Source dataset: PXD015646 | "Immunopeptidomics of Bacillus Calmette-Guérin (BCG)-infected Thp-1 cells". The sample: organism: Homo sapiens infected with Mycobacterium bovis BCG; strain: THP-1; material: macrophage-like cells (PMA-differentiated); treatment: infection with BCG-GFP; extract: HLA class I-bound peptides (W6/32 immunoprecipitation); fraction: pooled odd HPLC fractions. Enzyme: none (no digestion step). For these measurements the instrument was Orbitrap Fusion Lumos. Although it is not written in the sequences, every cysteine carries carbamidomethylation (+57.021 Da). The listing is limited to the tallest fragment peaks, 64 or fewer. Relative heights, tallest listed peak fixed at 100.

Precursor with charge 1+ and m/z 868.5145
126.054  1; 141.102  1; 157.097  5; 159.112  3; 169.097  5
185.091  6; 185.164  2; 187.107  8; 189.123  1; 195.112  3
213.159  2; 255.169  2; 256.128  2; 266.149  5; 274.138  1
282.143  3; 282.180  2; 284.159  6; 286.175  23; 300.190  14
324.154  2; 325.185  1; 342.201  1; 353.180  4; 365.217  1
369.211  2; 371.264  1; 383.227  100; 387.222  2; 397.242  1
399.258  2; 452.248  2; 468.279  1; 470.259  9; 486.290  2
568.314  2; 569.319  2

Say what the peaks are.
m/z 189.123: y2+
m/z 286.175: y3+
m/z 383.227: y4+
m/z 470.259: y5+
m/z 187.107: b2+
m/z 300.190: b3+
m/z 399.258: b4+
m/z 486.290: b5+
m/z 365.217: y4-H2O+
m/z 452.248: y5-H2O+
m/z 468.279: b5-H2O+
m/z 159.112: a2+
m/z 371.264: a4+
m/z 141.102: internal-PA-CO
m/z 157.097: internal-SP-CO
m/z 169.097: internal-PA
m/z 185.091: internal-SP
m/z 185.164: internal-VL-CO
m/z 195.112: internal-PP
m/z 213.159: internal-VL
m/z 266.149: internal-PPA
m/z 282.143: internal-SPP
m/z 284.159: internal-VSP
m/z 353.180: internal-SPPA
m/z 397.242: internal-LVSP

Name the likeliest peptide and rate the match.
SVLVSPPAV, 99%